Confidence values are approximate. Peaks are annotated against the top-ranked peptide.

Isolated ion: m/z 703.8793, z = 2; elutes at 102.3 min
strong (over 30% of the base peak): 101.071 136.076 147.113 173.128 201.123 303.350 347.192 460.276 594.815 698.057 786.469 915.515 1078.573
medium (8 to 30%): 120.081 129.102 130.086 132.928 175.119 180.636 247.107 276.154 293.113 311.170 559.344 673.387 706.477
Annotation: 101.071 [imm(Q)]; 129.102 [y1-H2O]; 130.086 [y1-NH3]; 136.076 [imm(Y)]; 147.113 [y1]; 173.128 [a2]; 201.123 [b2]; 276.154 [y2]; 293.113 [internal-YE]; 311.170 [b3-H2O]; 347.192 [y3]; 460.276 [y4]; 559.344 [y5]; 594.815 [y10-H2O++]; 673.387 [y6]; 786.469 [y7]; 915.515 [y8]; 1078.573 [y9]
Peptide: LSQYELNVIAEK (confidence 99%)
PTMs: none | Theoretical neutral mass: 1405.7453 Da | Error: -0.9 ppm | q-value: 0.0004 | Residues the ladder does not order: L1-S2

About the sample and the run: The protease here was trypsin.